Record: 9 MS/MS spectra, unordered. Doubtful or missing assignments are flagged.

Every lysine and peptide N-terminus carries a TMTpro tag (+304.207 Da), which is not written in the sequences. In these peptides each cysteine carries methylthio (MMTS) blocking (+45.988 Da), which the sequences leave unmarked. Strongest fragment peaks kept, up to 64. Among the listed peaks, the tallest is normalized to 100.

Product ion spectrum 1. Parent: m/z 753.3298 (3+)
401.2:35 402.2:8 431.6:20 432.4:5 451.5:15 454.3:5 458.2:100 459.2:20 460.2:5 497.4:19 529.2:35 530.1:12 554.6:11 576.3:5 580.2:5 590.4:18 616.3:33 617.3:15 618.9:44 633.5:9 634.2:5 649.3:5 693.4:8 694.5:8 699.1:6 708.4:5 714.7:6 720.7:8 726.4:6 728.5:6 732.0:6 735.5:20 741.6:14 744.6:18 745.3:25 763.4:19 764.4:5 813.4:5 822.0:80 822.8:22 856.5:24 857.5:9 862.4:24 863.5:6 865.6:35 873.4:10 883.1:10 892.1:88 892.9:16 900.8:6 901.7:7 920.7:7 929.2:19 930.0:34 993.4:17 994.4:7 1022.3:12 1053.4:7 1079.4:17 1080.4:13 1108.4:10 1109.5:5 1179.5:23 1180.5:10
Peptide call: EAEEVMDAGCQESAGPER (prob. 99%)
Calculated monoisotopic mass: 2256.9622 Da
Assignments: y3+ 401.2, y3+ M+1 402.2, y4+ 458.2, y4+ M+1 459.2, b6++ 497.4, y5+ 529.2, y5+ M+1 530.1, b8++ 590.4, y6+ 616.3, y6+ M+1 617.3, b9++ 618.9, y12++ 633.5, b10++ 693.4, y7+ 745.3, b4+ 763.4, b4+ M+1 764.4, b12++ 822.0, b13-H2O++ 856.5, b5+ 862.4, b5+ M+1 863.5, b13++ 865.6, y8+ 873.4, b14-H2O++ 892.1, b14++ 900.8, b15++ 929.2, b6+ 993.4, b6+ M+1 994.4, y9+ 1022.3, y10+ 1079.4, y10+ M+1 1080.4, b7+ 1108.4, b7+ M+1 1109.5, b8+ 1179.5, b8+ M+1 1180.5

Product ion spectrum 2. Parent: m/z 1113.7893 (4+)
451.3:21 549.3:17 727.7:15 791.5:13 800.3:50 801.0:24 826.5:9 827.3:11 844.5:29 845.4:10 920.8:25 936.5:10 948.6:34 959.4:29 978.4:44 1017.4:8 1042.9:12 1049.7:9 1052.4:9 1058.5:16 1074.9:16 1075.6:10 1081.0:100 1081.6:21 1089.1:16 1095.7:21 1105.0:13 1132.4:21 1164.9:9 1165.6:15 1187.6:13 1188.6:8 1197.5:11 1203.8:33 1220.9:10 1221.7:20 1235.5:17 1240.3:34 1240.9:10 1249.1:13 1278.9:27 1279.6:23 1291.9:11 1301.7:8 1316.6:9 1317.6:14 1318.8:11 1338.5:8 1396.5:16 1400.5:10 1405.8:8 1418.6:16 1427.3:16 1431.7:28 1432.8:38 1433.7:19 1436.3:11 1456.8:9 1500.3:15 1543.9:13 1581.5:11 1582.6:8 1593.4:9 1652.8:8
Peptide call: EDNLKEFDQLDQENDDGWAGAHEEVDYTEK (prob. 99%)
Calculated monoisotopic mass: 4451.1135 Da
Assignments: y1+ 451.3, b2+ 549.3, y11++ or b8-H2O++ 791.5, b8++ 800.3, y4-H2O+ 826.5, y4+ 844.5, y4+ M+1 845.4, y14++ 948.6, y5+ 959.4, b11++ 978.4, b12++ 1042.9, y6+ 1058.5, b24+++ 1132.4, y7+ 1187.6, y7+ M+1 1188.6, b26+++ 1203.8, b15++ 1221.7, y19-H2O++ 1240.3, y19++ 1249.1, b28+++ 1291.9, y8+ 1316.6, b18++ 1400.5, y22++ or b19-H2O++ 1427.3, b19++ 1436.3, b21++ 1500.3, y12+ 1652.8

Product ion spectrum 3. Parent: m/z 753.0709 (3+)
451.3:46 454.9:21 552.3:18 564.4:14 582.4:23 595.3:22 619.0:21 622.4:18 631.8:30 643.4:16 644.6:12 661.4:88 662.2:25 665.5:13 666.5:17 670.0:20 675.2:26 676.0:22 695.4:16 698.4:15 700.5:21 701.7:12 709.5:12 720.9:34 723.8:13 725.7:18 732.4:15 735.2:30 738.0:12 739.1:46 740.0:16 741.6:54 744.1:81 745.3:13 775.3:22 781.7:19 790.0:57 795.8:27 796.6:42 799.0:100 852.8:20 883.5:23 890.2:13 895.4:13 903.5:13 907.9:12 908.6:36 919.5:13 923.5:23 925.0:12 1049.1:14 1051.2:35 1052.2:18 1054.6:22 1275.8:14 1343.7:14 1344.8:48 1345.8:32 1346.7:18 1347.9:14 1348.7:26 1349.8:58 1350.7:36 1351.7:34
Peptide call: TTHYTPLACGSNPLK (prob. 99%)
Calculated monoisotopic mass: 2256.1892 Da
Assignments: y1+ 451.3, b5++ 454.9, y2+ 564.4, b8++ 595.3, y3-H2O+ 643.4, y3+ 661.4, b9++ 670.0, y10++ 675.2, b10++ 698.4, y4+ 775.3, b12-H2O++ 790.0, b12++ 799.0, b5+ 908.6, y6+ 919.5, y10+ 1349.8, y10+ M+1 1350.7

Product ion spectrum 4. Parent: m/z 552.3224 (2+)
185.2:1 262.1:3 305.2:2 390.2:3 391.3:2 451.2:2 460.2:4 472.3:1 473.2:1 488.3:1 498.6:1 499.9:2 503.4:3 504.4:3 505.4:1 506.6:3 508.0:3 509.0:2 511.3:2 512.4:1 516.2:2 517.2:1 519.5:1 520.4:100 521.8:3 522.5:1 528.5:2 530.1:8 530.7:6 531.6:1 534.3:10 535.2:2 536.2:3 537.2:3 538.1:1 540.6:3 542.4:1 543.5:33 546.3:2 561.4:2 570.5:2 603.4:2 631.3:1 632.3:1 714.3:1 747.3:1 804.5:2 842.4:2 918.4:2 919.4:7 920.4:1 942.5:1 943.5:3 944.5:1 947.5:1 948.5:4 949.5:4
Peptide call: TPEPLSR (prob. 80%)
Assignments: y2+ 262.1, b2+ 503.4, p-H2O++ 543.5

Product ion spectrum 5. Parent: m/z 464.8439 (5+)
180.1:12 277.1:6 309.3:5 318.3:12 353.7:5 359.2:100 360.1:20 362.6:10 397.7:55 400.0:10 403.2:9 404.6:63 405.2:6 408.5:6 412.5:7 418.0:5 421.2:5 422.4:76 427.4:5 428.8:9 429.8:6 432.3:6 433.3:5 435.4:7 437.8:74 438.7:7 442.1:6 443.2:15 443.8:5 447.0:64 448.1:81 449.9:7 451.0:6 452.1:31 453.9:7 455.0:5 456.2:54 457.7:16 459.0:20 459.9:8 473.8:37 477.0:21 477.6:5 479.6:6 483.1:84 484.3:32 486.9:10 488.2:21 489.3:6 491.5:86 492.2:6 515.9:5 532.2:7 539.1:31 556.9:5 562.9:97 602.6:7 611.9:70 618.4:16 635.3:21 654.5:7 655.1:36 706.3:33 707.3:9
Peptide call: RAESHSLHSHPAAFEPSR (prob. 99%)
Calculated monoisotopic mass: 2319.1793 Da
Assignments: y3++ 180.1, y5++ 318.3, y3+ 359.2, y3+ M+1 360.1, b5++ 443.2, b10+++ 483.1, b6++ 486.9, y4+ 488.2, y4+ M+1 489.3, b2+ 532.2, b12+++ 539.1, b13+++ 562.9, b8++ or b14+++ 611.9, y11++ 618.4, y5+ 635.3, b9++ or b15+++ 655.1, y6+ 706.3, y6+ M+1 707.3

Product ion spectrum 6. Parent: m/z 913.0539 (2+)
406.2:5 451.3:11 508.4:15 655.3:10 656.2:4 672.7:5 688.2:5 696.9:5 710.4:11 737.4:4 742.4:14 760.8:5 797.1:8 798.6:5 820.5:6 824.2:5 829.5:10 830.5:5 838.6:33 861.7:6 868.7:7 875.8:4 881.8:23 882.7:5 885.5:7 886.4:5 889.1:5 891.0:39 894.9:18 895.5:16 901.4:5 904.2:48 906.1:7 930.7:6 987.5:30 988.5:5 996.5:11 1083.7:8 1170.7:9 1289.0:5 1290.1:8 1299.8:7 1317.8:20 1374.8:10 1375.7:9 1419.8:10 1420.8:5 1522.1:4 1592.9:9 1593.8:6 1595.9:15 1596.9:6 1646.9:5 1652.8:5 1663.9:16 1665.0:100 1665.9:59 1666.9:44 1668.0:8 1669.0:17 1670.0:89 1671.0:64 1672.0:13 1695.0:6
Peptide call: TKGTSSFGK (prob. 99%)
Calculated monoisotopic mass: 1824.0927 Da
Assignments: b1+ 406.2, y1+ 451.3, y2+ 508.4, y3+ 655.3, y3+ M+1 656.2, y8++ 710.4, y4+ 742.4, b2-H2O+ 820.5, y5+ 829.5, y5+ M+1 830.5, b2+ 838.6, b3+ 895.5, p-H2O++ 904.2, y7+ 987.5, y7+ M+1 988.5, b4+ 996.5, b5+ 1083.7, b6+ 1170.7, b7-H2O+ 1299.8, b7+ 1317.8, b8+ 1374.8, b8+ M+1 1375.7, y8+ 1419.8, y8+ M+1 1420.8

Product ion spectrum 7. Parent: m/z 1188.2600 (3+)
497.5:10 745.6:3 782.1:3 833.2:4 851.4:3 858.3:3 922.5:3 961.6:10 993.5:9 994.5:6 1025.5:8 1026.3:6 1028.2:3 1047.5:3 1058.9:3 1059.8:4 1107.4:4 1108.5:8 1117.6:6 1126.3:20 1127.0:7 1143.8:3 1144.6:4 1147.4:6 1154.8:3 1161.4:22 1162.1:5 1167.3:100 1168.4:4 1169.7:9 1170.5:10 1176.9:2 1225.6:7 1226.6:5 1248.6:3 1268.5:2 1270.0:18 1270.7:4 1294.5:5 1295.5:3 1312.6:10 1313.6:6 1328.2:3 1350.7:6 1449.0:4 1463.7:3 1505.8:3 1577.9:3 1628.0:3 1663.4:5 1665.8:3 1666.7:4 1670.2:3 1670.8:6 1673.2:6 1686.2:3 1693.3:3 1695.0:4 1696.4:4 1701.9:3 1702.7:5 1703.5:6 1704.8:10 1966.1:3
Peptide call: M(+15.99)TNNEDSLSPTSSTLSNLELDAAEKDR (prob. 99%)
Calculated monoisotopic mass: 3561.7601 Da
Assignments: y6++ 497.5, y4+ 851.4, y5+ 922.5, y6+ 993.5, y6+ M+1 994.5, b6+ 1025.5, b6+ M+1 1026.3, y7+ 1108.5, y18++ 1126.3, y19-NH3++ 1161.4, y19++ 1169.7, b8+ 1225.6, b8+ M+1 1226.6, y21++ 1270.0, b9-H2O+ 1294.5, b9+ 1312.6, b9+ M+1 1313.6, y9+ 1350.7, y10+ 1463.7, y25++ 1505.8, y11+ 1577.9, b13-H2O+ 1666.7, b26++ 1695.0, y15+ 1966.1

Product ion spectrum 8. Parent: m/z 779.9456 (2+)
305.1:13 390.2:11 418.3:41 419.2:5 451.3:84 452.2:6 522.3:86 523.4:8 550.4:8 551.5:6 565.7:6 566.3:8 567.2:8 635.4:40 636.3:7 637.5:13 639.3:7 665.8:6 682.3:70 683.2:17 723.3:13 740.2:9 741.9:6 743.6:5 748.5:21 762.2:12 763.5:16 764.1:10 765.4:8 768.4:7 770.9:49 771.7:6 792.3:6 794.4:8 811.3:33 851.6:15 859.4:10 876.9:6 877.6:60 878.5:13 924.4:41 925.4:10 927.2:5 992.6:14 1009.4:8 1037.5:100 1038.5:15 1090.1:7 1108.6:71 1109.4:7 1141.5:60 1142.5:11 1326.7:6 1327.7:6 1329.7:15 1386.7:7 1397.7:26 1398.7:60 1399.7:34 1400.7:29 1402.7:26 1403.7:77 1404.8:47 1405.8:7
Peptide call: ICDELIAK (prob. 99%)
Calculated monoisotopic mass: 1557.8756 Da
Assignments: a1+ 390.2, b1+ 418.3, b1+ M+1 419.2, y1+ 451.3, y1+ M+1 452.2, y2+ 522.3, y2+ M+1 523.4, b2+ 567.2, y3+ 635.4, y3+ M+1 636.3, b3+ 682.3, b3+ M+1 683.2, y4+ 748.5, p-H2O++ 770.9, b4+ 811.3, y5-H2O+ 859.4, y5+ 877.6, y5+ M+1 878.5, b5+ 924.4, b5+ M+1 925.4, y6+ 992.6, b6+ 1037.5, b6+ M+1 1038.5, b7+ 1108.6, b7+ M+1 1109.4, y7+ 1141.5, y7+ M+1 1142.5

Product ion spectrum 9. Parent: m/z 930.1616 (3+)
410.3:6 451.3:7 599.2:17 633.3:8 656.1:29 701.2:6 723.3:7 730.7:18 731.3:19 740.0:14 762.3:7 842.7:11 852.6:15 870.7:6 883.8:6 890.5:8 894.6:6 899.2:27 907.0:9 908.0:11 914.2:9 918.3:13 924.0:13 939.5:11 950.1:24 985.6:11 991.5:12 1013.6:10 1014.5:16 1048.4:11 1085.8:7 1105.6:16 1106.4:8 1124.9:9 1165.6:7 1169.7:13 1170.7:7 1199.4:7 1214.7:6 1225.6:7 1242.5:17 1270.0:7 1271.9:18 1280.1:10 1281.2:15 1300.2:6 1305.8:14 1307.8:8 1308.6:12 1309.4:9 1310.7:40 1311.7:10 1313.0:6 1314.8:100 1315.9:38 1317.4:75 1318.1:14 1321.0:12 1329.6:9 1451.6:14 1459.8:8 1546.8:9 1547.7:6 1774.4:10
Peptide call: SLQEGATGGHSCPQAMKK (prob. 99%)
Calculated monoisotopic mass: 2787.4652 Da
Assignments: b5++ 410.3, y1+ 451.3, b3+ 633.3, y6++ 656.1, y7++ or b12-H2O++ 730.7, b12++ 740.0, b4+ 762.3, y9++ 842.7, b14++ 852.6, y2+ 883.8, b6+ 890.5, y11++ 899.2, y12++ 950.1, y13++ 985.6, b7+ 991.5, y3+ 1014.5, b8+ 1048.4, y4+ 1085.8, b9+ 1105.6, b9+ M+1 1106.4, b17++ 1169.7, y17++ 1199.4, b10-NH3+ 1225.6, b10+ 1242.5, y6+ 1310.7, y6+ M+1 1311.7, b11+ 1329.6, y7+ 1459.8, y8+ 1546.8, y8+ M+1 1547.7

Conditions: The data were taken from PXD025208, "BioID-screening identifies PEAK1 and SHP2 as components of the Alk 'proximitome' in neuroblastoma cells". Biological source: Homo sapiens. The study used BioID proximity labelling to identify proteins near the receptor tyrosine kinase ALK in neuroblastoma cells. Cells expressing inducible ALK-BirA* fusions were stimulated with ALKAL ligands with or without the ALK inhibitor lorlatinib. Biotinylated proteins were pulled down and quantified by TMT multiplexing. Streptavidin pull-down of biotinylated proteins, on-bead LysC/trypsin digestion, TMTpro 16-plex labelling, high-pH reversed-phase fractionation into 5 fractions; nanoLC C18 on Orbitrap Fusion Lumos, SPS-MS3 reporter quantitation. The proteins underwent trypsin digestion. Mass spectrometer Orbitrap Fusion Lumos, fragmentation CID. Fragment masses are of low resolution, good to about 0.5 m/z.